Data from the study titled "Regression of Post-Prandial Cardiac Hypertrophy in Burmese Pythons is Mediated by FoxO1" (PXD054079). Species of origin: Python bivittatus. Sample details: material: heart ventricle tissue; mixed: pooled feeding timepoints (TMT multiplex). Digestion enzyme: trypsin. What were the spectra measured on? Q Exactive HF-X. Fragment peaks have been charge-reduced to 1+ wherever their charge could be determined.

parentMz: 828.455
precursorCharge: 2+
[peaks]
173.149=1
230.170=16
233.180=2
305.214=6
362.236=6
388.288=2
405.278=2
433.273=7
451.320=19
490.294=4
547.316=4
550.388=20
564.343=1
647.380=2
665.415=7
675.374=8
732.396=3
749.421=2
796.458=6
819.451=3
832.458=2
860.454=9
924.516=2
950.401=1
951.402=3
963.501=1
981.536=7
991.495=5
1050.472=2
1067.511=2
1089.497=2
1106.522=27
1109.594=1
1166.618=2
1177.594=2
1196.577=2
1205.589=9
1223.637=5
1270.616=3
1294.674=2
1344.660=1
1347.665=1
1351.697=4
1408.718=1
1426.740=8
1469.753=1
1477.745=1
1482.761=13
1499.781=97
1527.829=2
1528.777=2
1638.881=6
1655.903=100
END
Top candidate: [TMTpro]-GAGGQGQMDVK[TMTpro]
Estimated probability: 0.99
Other possibilities: none
Chemical formula: C57[13C]14H120N16[15N]4O22S; Monoisotopic mass: 1654.8958 Da; Bond coverage: 10 of 10; Protein match: Filamin-C (FLNC, A0A9F5IMK9); Residues: 995-1005; Measured neutral mass: 1654.895 Da
Fragment matches:
  305.21 whole tag
  362.24 b1
  405.28 a2
  433.27 b2
  451.32 y1
  490.29 b3
  547.32 b4
  550.39 y2
  647.38 a5
  665.42 y3
  675.37 b5
  732.40 b6
  796.46 y4
  819.45 precursor-H2O^2+
  832.46 a7
  860.45 b7
  924.52 y5
  963.50 a8
  981.54 y6
  991.50 b8
  1089.50 b9-NH3
  1106.52 b9
  1109.59 y7
  1166.62 y8
  1177.59 a10
  1205.59 b10
  1223.64 y9
  1294.67 y10
  1655.90 precursor